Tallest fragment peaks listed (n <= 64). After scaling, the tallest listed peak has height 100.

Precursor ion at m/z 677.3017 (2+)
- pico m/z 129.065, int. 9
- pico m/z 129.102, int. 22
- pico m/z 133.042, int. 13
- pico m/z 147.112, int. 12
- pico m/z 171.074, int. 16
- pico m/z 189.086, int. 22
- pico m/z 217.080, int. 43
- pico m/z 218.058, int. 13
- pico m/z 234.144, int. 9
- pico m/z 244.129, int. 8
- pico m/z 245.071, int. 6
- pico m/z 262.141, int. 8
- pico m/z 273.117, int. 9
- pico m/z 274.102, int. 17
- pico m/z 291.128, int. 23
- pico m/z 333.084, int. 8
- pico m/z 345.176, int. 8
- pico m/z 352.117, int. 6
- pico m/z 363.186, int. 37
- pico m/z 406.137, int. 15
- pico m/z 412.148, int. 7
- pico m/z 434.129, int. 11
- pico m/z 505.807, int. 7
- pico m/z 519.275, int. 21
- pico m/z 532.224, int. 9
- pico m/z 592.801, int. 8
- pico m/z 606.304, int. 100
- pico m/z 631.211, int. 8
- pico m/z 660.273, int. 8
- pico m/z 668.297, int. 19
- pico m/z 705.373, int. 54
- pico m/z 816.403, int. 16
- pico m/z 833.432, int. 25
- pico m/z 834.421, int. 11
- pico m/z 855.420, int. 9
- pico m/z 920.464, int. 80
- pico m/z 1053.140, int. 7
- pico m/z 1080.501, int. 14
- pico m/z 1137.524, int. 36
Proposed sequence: TDGC(cam)SQVSGVTDK
Reliability: 99%
Modifications: carbamidomethylation on C4; Share of listed intensity explained: 81%; Protein: Laminin subunit alpha lam-3 (lam-3, G5ECE3); Taxon: Caenorhabditis elegans; Neutral mass: 1352.589 Da; Order taken from the database: T1-D2, G9-V10
Assigned peaks:
- pico m/z 129.065, int. 9 (unassigned)
- pico m/z 129.102, int. 22 (y1-H2O)
- pico m/z 133.042, int. 13 (immonium C(cam))
- pico m/z 147.112, int. 12 (y1)
- pico m/z 171.074, int. 16 (unassigned)
- pico m/z 189.086, int. 22 (a2)
- pico m/z 217.080, int. 43 (b2)
- pico m/z 218.058, int. 13 (GC(cam) internal)
- pico m/z 234.144, int. 9 (unassigned)
- pico m/z 244.129, int. 8 (y2-H2O)
- pico m/z 245.071, int. 6 (unassigned)
- pico m/z 262.141, int. 8 (y2)
- pico m/z 273.117, int. 9 (unassigned)
- pico m/z 274.102, int. 17 (b3)
- pico m/z 291.128, int. 23 (unassigned)
- pico m/z 333.084, int. 8 (DGC(cam) internal)
- pico m/z 345.176, int. 8 (y3-H2O)
- pico m/z 352.117, int. 6 (unassigned)
- pico m/z 363.186, int. 37 (y3)
- pico m/z 406.137, int. 15 (a4)
- pico m/z 412.148, int. 7 (unassigned)
- pico m/z 434.129, int. 11 (b4)
- pico m/z 505.807, int. 7 (unassigned)
- pico m/z 519.275, int. 21 (y5)
- pico m/z 532.224, int. 9 (unassigned)
- pico m/z 592.801, int. 8 (unassigned)
- pico m/z 606.304, int. 100 (y6)
- pico m/z 631.211, int. 8 (b6-H2O)
- pico m/z 660.273, int. 8 (unassigned)
- pico m/z 668.297, int. 19 (prec-H2O²⁺)
- pico m/z 705.373, int. 54 (y7)
- pico m/z 816.403, int. 16 (y8-NH3)
- pico m/z 833.432, int. 25 (y8)
- pico m/z 834.421, int. 11 (unassigned)
- pico m/z 855.420, int. 9 (unassigned)
- pico m/z 920.464, int. 80 (y9)
- pico m/z 1053.140, int. 7 (unassigned)
- pico m/z 1080.501, int. 14 (y10)
- pico m/z 1137.524, int. 36 (y11)

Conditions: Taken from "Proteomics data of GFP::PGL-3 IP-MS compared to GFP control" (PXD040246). This one is from Caenorhabditis elegans. Experimental condition: material: embryos; treatment: heat stress (26 °C); extract: GFP-Trap immunoprecipitation. The protein sample was treated with trypsin for digestion. Acquisition details: instrument Orbitrap Exploris 480, fragmentation HCD.